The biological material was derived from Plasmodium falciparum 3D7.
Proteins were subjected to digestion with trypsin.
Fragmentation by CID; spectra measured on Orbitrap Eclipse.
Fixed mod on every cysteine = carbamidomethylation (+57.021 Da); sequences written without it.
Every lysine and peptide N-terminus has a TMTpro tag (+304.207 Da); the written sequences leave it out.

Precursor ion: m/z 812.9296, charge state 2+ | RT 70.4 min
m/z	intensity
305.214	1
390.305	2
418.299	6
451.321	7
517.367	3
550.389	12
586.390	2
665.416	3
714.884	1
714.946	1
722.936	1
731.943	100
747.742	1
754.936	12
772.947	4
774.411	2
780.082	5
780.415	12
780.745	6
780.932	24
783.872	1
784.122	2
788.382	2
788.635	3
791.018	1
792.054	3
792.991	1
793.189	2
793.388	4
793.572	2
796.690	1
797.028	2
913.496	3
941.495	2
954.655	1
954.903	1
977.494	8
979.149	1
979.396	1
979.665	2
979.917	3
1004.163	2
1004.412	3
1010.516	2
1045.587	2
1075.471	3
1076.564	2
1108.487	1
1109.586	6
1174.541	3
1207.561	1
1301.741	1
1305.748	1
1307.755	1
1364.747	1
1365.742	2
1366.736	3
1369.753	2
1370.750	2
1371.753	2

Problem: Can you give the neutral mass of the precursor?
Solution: Result 1623.845 Da; calc: (m/z − 1.00728) × 2.

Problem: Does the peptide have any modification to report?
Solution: Yes, it carries phosphorylation on S3 and oxidation on M4.

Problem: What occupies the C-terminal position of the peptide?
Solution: The residue is lysine (K).

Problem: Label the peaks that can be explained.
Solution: 451.321 (y1 +K); 550.389 (y2 +V); 665.416 (y3 +D); 941.495 (y5 +M(ox)E); 1108.487 (y6 +S(ph)); 1207.561 (y7 +V); 418.299 (b1 +I); 517.367 (b2 +V); 1075.471 (b6); 1174.541 (b7 +V); 1010.516 (y6-H3PO4); 1109.586 (y7-H3PO4); 586.390 (b3-H3PO4); 977.494 (b6-H3PO4); 1076.564 (b7-H3PO4); 390.305 (a1); 780.932 (parent-CH4SO++); 305.214 (whole tag)

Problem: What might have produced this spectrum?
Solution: IVS(ph)M(ox)EDVK, 99%

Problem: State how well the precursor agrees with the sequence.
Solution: Theory gives m/z 812.9293; the error is then +0.4 ppm.